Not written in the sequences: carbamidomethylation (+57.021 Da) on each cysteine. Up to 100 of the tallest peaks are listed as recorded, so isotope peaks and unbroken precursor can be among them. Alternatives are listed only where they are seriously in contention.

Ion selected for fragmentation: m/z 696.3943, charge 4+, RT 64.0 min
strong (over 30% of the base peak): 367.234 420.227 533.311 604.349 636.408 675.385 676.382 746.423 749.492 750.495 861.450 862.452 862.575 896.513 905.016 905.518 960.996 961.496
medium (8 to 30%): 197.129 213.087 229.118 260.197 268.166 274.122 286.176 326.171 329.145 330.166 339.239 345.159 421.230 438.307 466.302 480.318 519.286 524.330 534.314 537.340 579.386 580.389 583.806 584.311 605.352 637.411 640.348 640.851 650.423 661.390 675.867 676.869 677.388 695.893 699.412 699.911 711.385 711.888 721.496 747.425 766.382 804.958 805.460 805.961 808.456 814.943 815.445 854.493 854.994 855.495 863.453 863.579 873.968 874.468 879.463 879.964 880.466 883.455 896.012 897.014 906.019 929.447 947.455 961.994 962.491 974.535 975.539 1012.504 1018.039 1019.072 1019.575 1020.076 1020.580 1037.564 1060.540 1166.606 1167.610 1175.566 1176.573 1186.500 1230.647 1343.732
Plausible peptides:
* VPLGVIGIIYESRPNVTIDAAALCLK (fairly high)
* PVLGVIGIIYESRPNVTIDAAALCLK (very low)
Mods: only the fixed ones; Formula: C126H212N32O36S; Calculated monoisotopic mass: 2781.5463 Da; Explained intensity: 78%; Bond coverage: 20 of 25; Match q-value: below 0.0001; Protein match: Gamma-glutamyl phosphate reductase (proA, Q0K710); Position in protein: 118-143; Species: Cupriavidus necator
Fragment assignments for the first candidate: 861.450 is y8 | 675.385 is y6 | 604.349 is y5 | 749.492 is b8 | 746.423 is y7 | 961.496 is y17 2+ M+1 | 862.452 is y8 M+1 | 960.996 is y17 2+ | 533.311 is y4 | 862.575 is b9 | 420.227 is y3 | 636.408 is b7 | 676.382 is y6 M+1 | 367.234 is b4 | 896.513 is b17-H2O 2+ M+1 | 905.016 is b17 2+ | 905.518 is b17 2+ M+1 | 750.495 is b8 M+1 | 854.994 is b16 2+ M+1 | 854.493 is b16 2+ | 466.302 is b5 | 896.012 is b17-H2O 2+ | 804.958 is b15 2+ | 805.460 is b15 2+ M+1 | 974.535 is y9 | 1019.575 is b19 2+ M+1 | 605.352 is y5 M+1 | 961.994 is y17 2+ M+2 | 879.463 is y16 2+ | 579.386 is b6 | 1019.072 is b19 2+ | 480.318 is internal PLGVI | 863.579 is b9 M+1 | 1020.076 is b19 2+ M+2 | 906.019 is b17 2+ M+2 | 814.943 is y15 2+ | 879.964 is y16 2+ M+1 | 747.425 is y7 M+1 | 855.495 is b16 2+ M+2 | 229.118 is internal ID | 897.014 is b17-H2O 2+ M+2 | 637.411 is b7 M+1 | 699.412 is b13 2+ | 438.307 is a5 | 863.453 is y8 M+2 | 534.314 is y4 M+1 | 815.445 is y15 2+ M+1 | 260.197 is y2 | 537.340 is internal PLGVIG | 805.961 is b15 2+ M+2 | 880.466 is y16 2+ M+2 | 975.539 is y9 M+1 | 268.166 is internal PLG | 962.491 is y17 2+ M+3 | 330.166 is internal TID | 197.129 is b2 | 329.145 is internal DAAA | 274.122 is internal LC | 699.911 is b13 2+ M+1 | 421.230 is y3 M+1 | 345.159 is internal ALC | 677.388 is y6 M+2 | 339.239 is a4 | 1020.580 is b19 2+ M+3 | 721.496 is a8 | 580.389 is b6 M+1

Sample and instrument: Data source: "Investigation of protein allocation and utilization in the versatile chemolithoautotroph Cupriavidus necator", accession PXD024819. The biological material was derived from Cupriavidus necator H16. Bead-beating lysis in urea/TEAB, DTT reduction, chloroacetamide alkylation, Lys-C and trypsin digestion, SPE cleanup; nanoLC C18 (50 cm) 90 min gradient on Q Exactive HF, data-dependent top-8 acquisition, label-free. The sample: strain: H16 (DSM 428); genome: GCA_000009285.2; material: whole cells; setting: chemostat steady state; medium: minimal medium, ammonium limitation (fructose carbon source); dilution rate: 0.20 per hour. Cleavage enzyme: trypsin. Instrument: Q Exactive HF; fragmentation: HCD.